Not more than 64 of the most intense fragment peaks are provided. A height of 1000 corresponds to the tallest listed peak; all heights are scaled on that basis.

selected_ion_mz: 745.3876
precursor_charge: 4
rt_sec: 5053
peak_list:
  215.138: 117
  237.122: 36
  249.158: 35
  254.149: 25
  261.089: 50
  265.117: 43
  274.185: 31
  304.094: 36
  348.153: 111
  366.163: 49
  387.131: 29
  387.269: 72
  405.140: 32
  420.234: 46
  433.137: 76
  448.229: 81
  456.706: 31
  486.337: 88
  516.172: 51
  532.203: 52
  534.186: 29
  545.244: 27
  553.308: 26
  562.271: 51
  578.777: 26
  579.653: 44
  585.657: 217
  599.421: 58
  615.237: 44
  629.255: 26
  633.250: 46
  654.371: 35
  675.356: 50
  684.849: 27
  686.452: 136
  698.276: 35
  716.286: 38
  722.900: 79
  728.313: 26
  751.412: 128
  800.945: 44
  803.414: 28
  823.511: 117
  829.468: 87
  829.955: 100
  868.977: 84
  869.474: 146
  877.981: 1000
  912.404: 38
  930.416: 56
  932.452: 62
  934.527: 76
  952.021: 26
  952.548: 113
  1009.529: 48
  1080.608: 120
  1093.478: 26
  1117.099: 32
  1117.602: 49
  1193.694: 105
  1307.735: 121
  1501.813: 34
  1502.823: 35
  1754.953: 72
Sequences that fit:
* LTN(deam)GMEVTTYIPGVGHNLQEHSIVLVR | 0.90
Calculated monoisotopic mass: 2977.5331 Da | Precursor error: -4.0 ppm | Matched intensity: 79% | Cleavages seen: 18 of 26 | From protein: Small ribosomal subunit protein uS12 (rpsL, A0A0K2G9T8) | Protein positions: 57-83 | Protein's organism: Nitrospira moscoviensis | Neutral mass: 2977.521 Da
Peak assignments: 274.19: y_2, 387.27: y_3, 486.34: y_4, 599.42: y_5, 686.45: y_6, 823.51: y_7, 952.55: y_8, 1080.61: y_9, 1193.69: y_10, 1307.74: y_11, 654.37: y_11++, 722.90: y_12++, 1501.81: y_13, 751.41: y_13++, 800.95: y_14++, 553.31: y_15+++, 1754.95: y_16, 877.98: y_16++, 585.66: y_16+++, 934.53: y_17++, 1117.10: y_20++, 215.14: b_2, 868.98: y_16-H2O++, 869.47: y_16-NH3++, 629.26: b_6-H2O, 930.42: b_9-H2O, 1093.48: b_10-H2O, 237.12: internal-TY-CO, 254.15: internal-PGV, 261.09: internal-ME, 265.12: internal-TY, 304.09: internal-N(deam)GM, 348.15: internal-TTY-H2O, 366.16: internal-TTY, 405.14: internal-TN(deam)GM, 433.14: internal-N(deam)GME, 448.23: internal-PGVGH, 562.27: internal-PGVGHN, 1117.60: y_20++ M+1, 1502.82: y_13 M+1

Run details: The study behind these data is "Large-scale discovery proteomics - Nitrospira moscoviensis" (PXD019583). In terms of species, the sample is from Nitrospira moscoviensis. Conditions of this sample: run type: fraction series; strain: M-1; genome: NZ_CP011801.1; material: cells; medium: NOB mineral salts medium with nitrite; setting: membrane bioreactor, steady state; extract: soluble protein fraction, high pH reversed-phase fractionated; fraction: high pH fraction 6. Digestion was done with trypsin. Spectra were acquired on Q Exactive.